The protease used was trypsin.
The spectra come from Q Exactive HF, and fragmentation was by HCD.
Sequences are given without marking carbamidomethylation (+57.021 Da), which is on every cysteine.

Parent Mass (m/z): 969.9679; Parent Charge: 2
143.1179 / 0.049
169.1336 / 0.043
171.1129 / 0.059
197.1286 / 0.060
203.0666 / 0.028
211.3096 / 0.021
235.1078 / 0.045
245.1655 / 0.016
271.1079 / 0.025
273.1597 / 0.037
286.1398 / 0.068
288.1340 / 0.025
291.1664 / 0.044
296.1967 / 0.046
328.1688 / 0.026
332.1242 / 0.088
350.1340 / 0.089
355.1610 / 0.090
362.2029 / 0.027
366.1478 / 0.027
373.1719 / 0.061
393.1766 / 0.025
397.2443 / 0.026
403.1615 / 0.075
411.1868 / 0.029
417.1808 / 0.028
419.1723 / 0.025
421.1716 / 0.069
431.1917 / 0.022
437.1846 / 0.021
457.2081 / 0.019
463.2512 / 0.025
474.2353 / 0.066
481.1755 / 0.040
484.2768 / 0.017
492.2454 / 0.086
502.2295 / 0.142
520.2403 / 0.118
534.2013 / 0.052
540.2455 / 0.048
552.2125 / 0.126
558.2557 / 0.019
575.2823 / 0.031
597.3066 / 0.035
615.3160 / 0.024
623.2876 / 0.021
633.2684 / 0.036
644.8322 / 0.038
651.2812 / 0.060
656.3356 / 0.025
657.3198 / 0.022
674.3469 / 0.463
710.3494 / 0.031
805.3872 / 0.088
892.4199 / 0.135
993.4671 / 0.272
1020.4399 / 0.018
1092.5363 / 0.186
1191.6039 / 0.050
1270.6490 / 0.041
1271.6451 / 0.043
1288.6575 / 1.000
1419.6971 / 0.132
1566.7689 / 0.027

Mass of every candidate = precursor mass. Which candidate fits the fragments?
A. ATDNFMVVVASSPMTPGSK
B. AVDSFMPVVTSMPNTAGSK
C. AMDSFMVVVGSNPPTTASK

Final answer: B, AVDSFMPVVTSMPNTAGSK. Ion matches (b and y): 1 for A, 19 for B and 1 for C.

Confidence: 0.99
Peaks accounted for: a2 at 143.1179, internal PV-CO at 169.1336, b2 at 171.1129, internal PV at 197.1286, internal DS at 203.0666, internal SF at 235.1078, b3 at 286.1398, y3 at 291.1664, internal PVV at 296.1967, internal MPV at 328.1688, internal DSF-H2O at 332.1242, internal DSF at 350.1340, b4-H2O at 355.1610, y4 at 362.2029, internal SFM at 366.1478, b4 at 373.1719, internal PVVT at 397.2443, internal TSMP at 417.1808, y5 at 463.2512, internal DSFM at 481.1755, internal PVVTS at 484.2768, a5 at 492.2454, b5-H2O at 502.2295, b5 at 520.2403, internal PVVTSM at 615.3160, a6 at 623.2876, b6-H2O at 633.2684, y13^2+ at 644.8322, b6 at 651.2812, y7-H2O at 656.3356, y7-NH3 at 657.3198, y7 at 674.3469, y14^2+ at 710.3494, y8 at 805.3872, y9 at 892.4199, y10 at 993.4671, y11 at 1092.5363, y12 at 1191.6039, y13-H2O at 1270.6490, y13-H2O isotope at 1271.6451, y13 at 1288.6575, y14 at 1419.6971, y15 at 1566.7689